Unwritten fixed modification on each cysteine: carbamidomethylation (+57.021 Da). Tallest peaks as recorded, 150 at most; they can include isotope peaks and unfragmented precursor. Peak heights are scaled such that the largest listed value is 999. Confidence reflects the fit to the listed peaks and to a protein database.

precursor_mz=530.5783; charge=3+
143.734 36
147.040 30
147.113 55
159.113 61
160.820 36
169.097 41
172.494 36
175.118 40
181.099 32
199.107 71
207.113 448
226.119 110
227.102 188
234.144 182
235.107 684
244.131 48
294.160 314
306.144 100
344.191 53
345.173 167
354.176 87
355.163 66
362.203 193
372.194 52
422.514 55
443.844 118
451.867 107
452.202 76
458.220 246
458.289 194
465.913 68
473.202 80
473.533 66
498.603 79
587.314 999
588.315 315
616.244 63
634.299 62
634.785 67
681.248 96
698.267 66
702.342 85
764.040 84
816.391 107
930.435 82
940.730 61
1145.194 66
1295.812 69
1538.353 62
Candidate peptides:
1. YAAPEQNNDPQQSK, probability 99%
Calculated monoisotopic mass: 1588.7118 Da
Bond coverage: 9 of 13
Source protein: WD repeat-containing protein 36 (WDR36, Q8NI36)
Location: 745-758
Taxon: Homo sapiens
Neutral mass: 1588.713 Da
What each peak is: [(147.113, "y1"), (234.144, "y2"), (362.203, "y3"), (587.314, "y5"), (294.160, "y5^2+"), (702.342, "y6"), (816.391, "y7"), (930.435, "y8"), (235.107, "b2"), (306.144, "b3"), (344.191, "y3-H2O"), (345.173, "y3-NH3"), (207.113, "a2"), (169.097, "internal AP"), (199.107, "internal PE-CO"), (226.119, "internal PQ"), (227.102, "internal PE"), (354.176, "internal PQQ"), (355.163, "internal PEQ"), (588.315, "y5 M+1")]

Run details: Source species: Homo sapiens. Conditions of this sample: strain: U2OS; material: whole cell lysate; method: SILAC (light vs heavy arginine), Q Exactive Top10 DDA. Digest: trypsin. Fragmentation mode: HCD.